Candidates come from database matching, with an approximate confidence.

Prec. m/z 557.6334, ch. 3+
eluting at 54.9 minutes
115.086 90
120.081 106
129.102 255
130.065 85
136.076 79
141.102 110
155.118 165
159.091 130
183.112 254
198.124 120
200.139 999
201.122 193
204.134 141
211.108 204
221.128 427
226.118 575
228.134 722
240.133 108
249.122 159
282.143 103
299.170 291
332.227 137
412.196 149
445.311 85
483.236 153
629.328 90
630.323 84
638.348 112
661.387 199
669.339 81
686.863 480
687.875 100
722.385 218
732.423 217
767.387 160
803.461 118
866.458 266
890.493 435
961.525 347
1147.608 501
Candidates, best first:
  NLAPQWASAASELKGK	near certain
Share of listed intensity explained: 72% | Bond coverage: 11 of 15 | Protein: Protein disulfide-isomerase A6 homolog (100113567, A0A7M7LJ81) | Precursor neutral mass: 1669.878 Da
Peak identities:
115.086 90 unknown
120.081 106 unknown
129.102 255 y1-H2O
130.065 85 unknown
136.076 79 unknown
141.102 110 unknown
155.118 165 unknown
159.091 130 imm. W
183.112 254 unknown
198.124 120 internal PQ-CO
200.139 999 a2
201.122 193 unknown
204.134 141 y2
211.108 204 b2-NH3
221.128 427 unknown
226.118 575 internal PQ
228.134 722 b2
240.133 108 unknown
249.122 159 unknown
282.143 103 b3-NH3
299.170 291 b3
332.227 137 y3
412.196 149 internal PQW
445.311 85 y4
483.236 153 internal APQW
629.328 90 y12-H2O^2
630.323 84 unknown
638.348 112 unknown
661.387 199 y6
669.339 81 unknown
686.863 480 y13^2
687.875 100 unknown
722.385 218 y14^2
732.423 217 y7
767.387 160 unknown
803.461 118 y8
866.458 266 unknown
890.493 435 y9
961.525 347 y10
1147.608 501 y11

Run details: Source species: Nasonia vitripennis. Enzymatic digestion was performed using trypsin. The instrument in this experiment was Q Exactive HF.